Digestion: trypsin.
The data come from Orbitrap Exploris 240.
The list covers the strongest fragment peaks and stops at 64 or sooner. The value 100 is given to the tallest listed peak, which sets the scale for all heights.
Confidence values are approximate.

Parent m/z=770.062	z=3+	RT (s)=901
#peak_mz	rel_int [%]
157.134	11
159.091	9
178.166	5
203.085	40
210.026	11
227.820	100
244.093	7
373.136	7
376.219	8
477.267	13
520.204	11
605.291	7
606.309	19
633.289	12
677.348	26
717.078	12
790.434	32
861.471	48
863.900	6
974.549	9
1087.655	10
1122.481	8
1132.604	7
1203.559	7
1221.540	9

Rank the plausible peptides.
1) AGDEFLSTDWVILALAETGATK | 0.99

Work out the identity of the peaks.
376.219 = y4, 477.267 = y5, 606.309 = y6, 677.348 = y7, 790.434 = y8, 861.471 = y9, 974.549 = y10, 244.093 = b3, 373.136 = b4, 520.204 = b5, 633.289 = b6, 1122.481 = b10, 1221.540 = b11, 605.291 = a6, 159.091 = imm W

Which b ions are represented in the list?
b3, b4, b5, b6, b10 and b11.

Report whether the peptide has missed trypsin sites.
Zero.